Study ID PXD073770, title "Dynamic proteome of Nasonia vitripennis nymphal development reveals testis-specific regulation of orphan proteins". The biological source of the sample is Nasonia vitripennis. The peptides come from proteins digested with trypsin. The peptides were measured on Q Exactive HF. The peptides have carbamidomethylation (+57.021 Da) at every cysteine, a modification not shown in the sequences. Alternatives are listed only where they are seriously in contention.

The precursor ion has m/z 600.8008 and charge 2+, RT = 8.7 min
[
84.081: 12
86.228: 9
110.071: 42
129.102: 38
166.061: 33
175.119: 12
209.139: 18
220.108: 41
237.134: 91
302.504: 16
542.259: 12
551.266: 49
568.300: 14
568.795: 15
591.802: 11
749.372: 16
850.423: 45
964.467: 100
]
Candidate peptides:
* VHNTSSAETVR (0.99)
Modified residues: none; Formula: C48H81N17O19; Intensity explained: 67%; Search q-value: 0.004
Annotated peaks: y1 175.12, y7 749.37, y8 850.42, y9 964.47, y10 2+ 551.27, b2 237.13, y10-H2O 2+ 542.26, a2 209.14, H immonium 110.07